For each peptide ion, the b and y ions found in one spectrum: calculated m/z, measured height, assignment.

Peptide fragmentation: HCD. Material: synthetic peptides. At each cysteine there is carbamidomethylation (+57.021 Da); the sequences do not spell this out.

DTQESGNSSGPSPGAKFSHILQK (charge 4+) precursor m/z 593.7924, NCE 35
    147.113 = 61 <y1>
    217.082 = 33 <b2>
    275.171 = 15 <y2>
    345.140 = 9 <b3>
    388.255 = 23 <y3>
    409.240 = 9 <y11+++>
    474.183 = 12 <b4>
    501.340 = 8 <y4>
    536.319 = 13 <y9++>
    564.830 = 13 <y10++>
    613.356 = 100 <y11++>
    656.872 = 22 <y12++>
    705.399 = 40 <y13++>
    725.430 = 16 <y6>
    733.909 = 45 <y14++>
    777.425 = 26 <y15++>
    820.941 = 15 <y16++>
    872.499 = 14 <y7>
    1225.705 = 8 <y11>

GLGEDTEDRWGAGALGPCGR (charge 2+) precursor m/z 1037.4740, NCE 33
    175.119 = 4 <y1>
    232.140 = 2 <y2>
    472.204 = 8 <b5>
    489.224 = 8 <y4>
    546.245 = 16 <y5>
    629.317 = 100 <y12++>
    659.329 = 4 <y6>
    686.831 = 29 <y13++>
    787.388 = 4 <y8>
    793.366 = 2 <b16++>
    801.876 = 81 <y15++>
    859.389 = 19 <y16++>
    915.447 = 15 <y10>
    952.421 = 9 <y18++>
    1101.526 = 15 <y11>
    1415.619 = 7 <b14>
    1528.703 = 3 <b15>
    1585.724 = 4 <b16>

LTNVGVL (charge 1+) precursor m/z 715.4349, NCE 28
    215.139 = 10 <b2>
    231.170 = 4 <y2>
    288.192 = 7 <y3>
    329.182 = 100 <b3>
    387.260 = 13 <y4>
    428.250 = 73 <b4>
    485.272 = 55 <b5>
    501.303 = 11 <y5>
    584.340 = 64 <b6>
    602.351 = 3 <y6>

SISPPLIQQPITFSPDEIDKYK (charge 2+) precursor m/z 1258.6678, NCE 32
    201.123 = 9 <b2>
    288.155 = 3 <b3>
    310.176 = 11 <y2>
    385.208 = 5 <b4>
    438.271 = 19 <y3>
    482.261 = 4 <b5>
    553.298 = 19 <y4>
    595.345 = 11 <b6>
    666.382 = 10 <y5>
    708.429 = 21 <b7>
    795.425 = 15 <y6>
    836.488 = 7 <b8>
    964.546 = 11 <b9>
    1007.504 = 33 <y8>
    1066.567 = 4 <y18++>
    1094.536 = 29 <y9>
    1115.094 = 100 <y19++>
    1158.610 = 9 <y20++>
    1241.605 = 14 <y10>
    1342.652 = 25 <y11>
    1455.737 = 4 <y12>
    1552.789 = 86 <y13>
    1680.848 = 4 <y14>
    1808.906 = 8 <y15>
    1921.991 = 4 <y16>

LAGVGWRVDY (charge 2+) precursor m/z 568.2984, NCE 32
    182.081 = 18 <y1>
    185.128 = 29 <b2>
    242.150 = 29 <b3>
    297.108 = 3 <y2>
    341.218 = 2 <b4>
    398.240 = 1 <b5>
    447.727 = 1 <y7++>
    552.278 = 6 <y4>
    738.357 = 12 <y5>
    740.420 = 2 <b7>
    795.378 = 100 <y6>
    839.489 = 2 <b8>
    894.447 = 12 <y7>
    951.468 = 89 <y8>
    1022.505 = 38 <y9>

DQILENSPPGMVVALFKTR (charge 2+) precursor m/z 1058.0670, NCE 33
    175.119 = 9 <y1>
    244.093 = 100 <b2>
    276.167 = 6 <y2>
    357.177 = 77 <b3>
    404.262 = 9 <y3>
    470.261 = 20 <b4>
    551.330 = 11 <y4>
    599.304 = 10 <b5>
    609.855 = 9 <y11++>
    658.381 = 65 <y12++>
    664.414 = 7 <y5>
    701.897 = 3 <y13++>
    713.346 = 2 <b6>
    735.451 = 13 <y6>
    800.378 = 10 <b7>
    823.440 = 3 <y15++>
    834.520 = 10 <y7>
    879.982 = 4 <y16++>
    933.588 = 8 <y8>
    936.524 = 2 <y17++>
    1000.554 = 2 <y18++>
    1064.629 = 3 <y9>
    1121.650 = 5 <y10>
    1218.703 = 26 <y11>
    1315.755 = 75 <y12>
    1402.787 = 16 <y13>
    1516.830 = 7 <y14>
    1645.873 = 1 <y15>

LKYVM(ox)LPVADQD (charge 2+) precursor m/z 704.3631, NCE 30
    134.045 = 10 <y1>
    242.186 = 25 <b2>
    262.103 = 56 <y2>
    377.130 = 26 <y3>
    382.722 = 6 <b6++>
    405.250 = 7 <b3>
    431.249 = 19 <b7++>
    448.167 = 22 <y4>
    480.783 = 6 <b8++>
    504.318 = 15 <b4>
    516.302 = 7 <b9++>
    547.236 = 4 <y5>
    573.815 = 11 <b10++>
    637.844 = 4 <b11++>
    644.289 = 90 <y6>
    651.353 = 36 <b5>
    757.373 = 17 <y7>
    764.438 = 100 <b6>
    861.490 = 9 <b7>
    904.408 = 4 <y8>
    960.559 = 75 <b8>
    1031.596 = 49 <b9>
    1146.623 = 40 <b10>

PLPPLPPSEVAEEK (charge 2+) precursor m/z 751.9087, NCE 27
    211.144 = 5 <b2>
    276.155 = 1 <y2>
    308.197 = 3 <b3>
    493.245 = 2 <y9++>
    598.314 = 1 <y11++>
    646.840 = 100 <y12++>
    985.484 = 7 <y9>
    1195.620 = 4 <y11>
    1292.673 = 4 <y12>

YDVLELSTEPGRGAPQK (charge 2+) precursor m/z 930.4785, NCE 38
    147.113 = 5 <y1>
    275.171 = 3 <y2>
    279.098 = 100 <b2>
    372.224 = 29 <y3>
    378.166 = 69 <b3>
    443.261 = 5 <y4>
    491.250 = 8 <b4>
    500.283 = 8 <y5>
    564.294 = 1 <y11++>
    620.293 = 10 <b5>
    620.836 = 2 <y12++>
    656.384 = 2 <y6>
    685.357 = 3 <y13++>
    713.405 = 4 <y7>
    733.377 = 1 <b6>
    810.458 = 99 <y8>
    939.501 = 16 <y9>
    1040.548 = 32 <y10>
    1127.580 = 78 <y11>
    1240.664 = 48 <y12>
    1369.707 = 32 <y13>
    1482.791 = 8 <y14>
    1488.733 = 3 <b14>

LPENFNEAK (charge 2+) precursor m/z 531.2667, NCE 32
    147.113 = 6 <y1>
    211.144 = 4 <b2>
    218.150 = 11 <y2>
    340.187 = 1 <b3>
    347.193 = 1 <y3>
    461.235 = 4 <y4>
    474.725 = 100 <y8++>
    608.304 = 4 <y5>
    722.347 = 16 <y6>
    844.384 = 1 <b7>
    851.389 = 20 <y7>
    948.442 = 14 <y8>

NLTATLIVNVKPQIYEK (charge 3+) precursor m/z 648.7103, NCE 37
    147.113 = 12 <y1>
    228.134 = 31 <b2>
    276.155 = 10 <y2>
    329.182 = 7 <b3>
    389.211 = 2 <y6++>
    439.219 = 19 <y3>
    453.258 = 2 <y7++>
    552.303 = 12 <y4>
    559.814 = 7 <y9++>
    609.348 = 11 <y10++>
    665.890 = 7 <y11++>
    722.432 = 4 <y12++>
    772.956 = 3 <y13++>
    777.414 = 100 <y6>
    808.475 = 2 <y14++>
    858.998 = 1 <y15++>
    905.509 = 28 <y7>
    1004.578 = 11 <y8>
    1118.620 = 24 <y9>
    1217.689 = 29 <y10>
    1330.773 = 10 <y11>
    1443.857 = 3 <y12>